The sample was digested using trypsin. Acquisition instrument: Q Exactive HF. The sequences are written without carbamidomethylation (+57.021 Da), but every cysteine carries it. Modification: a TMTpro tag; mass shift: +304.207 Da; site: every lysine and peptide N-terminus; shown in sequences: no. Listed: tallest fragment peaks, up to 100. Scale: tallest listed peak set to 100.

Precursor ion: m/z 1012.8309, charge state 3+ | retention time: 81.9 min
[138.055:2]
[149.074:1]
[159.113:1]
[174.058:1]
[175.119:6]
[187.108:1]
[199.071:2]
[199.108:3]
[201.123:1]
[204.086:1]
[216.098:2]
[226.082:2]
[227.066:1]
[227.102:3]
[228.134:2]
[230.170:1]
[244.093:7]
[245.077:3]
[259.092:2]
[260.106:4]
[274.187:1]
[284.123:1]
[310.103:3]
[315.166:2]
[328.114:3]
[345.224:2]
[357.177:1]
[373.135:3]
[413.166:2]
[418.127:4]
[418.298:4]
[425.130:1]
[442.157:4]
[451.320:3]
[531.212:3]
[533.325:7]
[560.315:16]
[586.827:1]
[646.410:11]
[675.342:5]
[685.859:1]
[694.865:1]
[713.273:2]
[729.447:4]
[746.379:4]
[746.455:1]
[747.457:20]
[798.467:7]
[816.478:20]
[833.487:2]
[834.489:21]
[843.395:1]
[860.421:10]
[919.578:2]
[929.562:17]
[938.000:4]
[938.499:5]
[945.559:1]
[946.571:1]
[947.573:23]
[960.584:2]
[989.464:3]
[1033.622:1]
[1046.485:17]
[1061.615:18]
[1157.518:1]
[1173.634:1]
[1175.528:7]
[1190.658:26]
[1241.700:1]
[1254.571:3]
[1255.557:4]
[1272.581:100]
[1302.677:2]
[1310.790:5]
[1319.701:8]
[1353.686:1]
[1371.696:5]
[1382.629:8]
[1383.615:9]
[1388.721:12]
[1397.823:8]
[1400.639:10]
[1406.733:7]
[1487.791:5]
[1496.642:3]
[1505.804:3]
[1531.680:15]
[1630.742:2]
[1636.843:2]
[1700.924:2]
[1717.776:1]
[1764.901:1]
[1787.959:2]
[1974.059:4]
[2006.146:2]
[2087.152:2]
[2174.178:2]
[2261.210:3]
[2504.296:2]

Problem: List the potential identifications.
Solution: LDLTSLNEESVMQPEGENADSQAVR (prob. 0.99)

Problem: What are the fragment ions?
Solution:
m/z 1272.581: y12
m/z 1190.658: b8
m/z 947.573: b6
m/z 834.489: b5
m/z 747.457: b4
m/z 816.478: b5-18
m/z 1061.615: b7
m/z 929.562: b6-18
m/z 1046.485: y10
m/z 560.315: y5
m/z 1531.680: y14
m/z 1388.721: b10-18
m/z 646.410: b3
m/z 1400.639: y13
m/z 860.421: y8
m/z 1383.615: y13-17
m/z 1319.701: b9
m/z 1382.629: y13-18
m/z 1406.733: b10
m/z 533.325: b2
m/z 244.093: internal NE
m/z 1175.528: y11
m/z 175.119: y1
m/z 1487.791: b11-18
m/z 675.342: y6
m/z 1255.557: y12-17
m/z 729.447: b4-18
m/z 746.379: y7
m/z 260.106: internal MQ
m/z 418.298: b1
m/z 1254.571: y12-18
m/z 1505.804: b11
m/z 989.464: y9
m/z 227.102: internal PE
m/z 373.135: internal NEE
m/z 199.108: internal PE-28
m/z 1636.843: b12
m/z 226.082: internal NE-18
m/z 919.578: a6
m/z 345.224: y3
m/z 1302.677: b9-17
m/z 228.134: internal LN
m/z 315.166: internal SLN
m/z 259.092: internal EE
m/z 413.166: internal PEGE
m/z 1630.742: y15
m/z 216.098: internal SQ
m/z 1173.634: b8-17
m/z 201.123: internal SL
m/z 1764.901: b13
m/z 357.177: internal LNE
m/z 843.395: y8-17
m/z 1717.776: y16
m/z 274.187: y2
m/z 1157.518: y11-18
m/z 159.113: internal SV-28
m/z 187.108: internal SV
m/z 284.123: internal PEG
m/z 1033.622: a7

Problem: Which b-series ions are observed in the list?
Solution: b1, b2, b3, b4, b5, b6, b7, b8, b9, b10, b11, b12 and b13.

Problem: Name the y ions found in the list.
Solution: y1, y2, y3, y5, y6, y7, y8, y9, y10, y11, y12, y13, y14, y15 and y16.

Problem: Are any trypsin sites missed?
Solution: None present.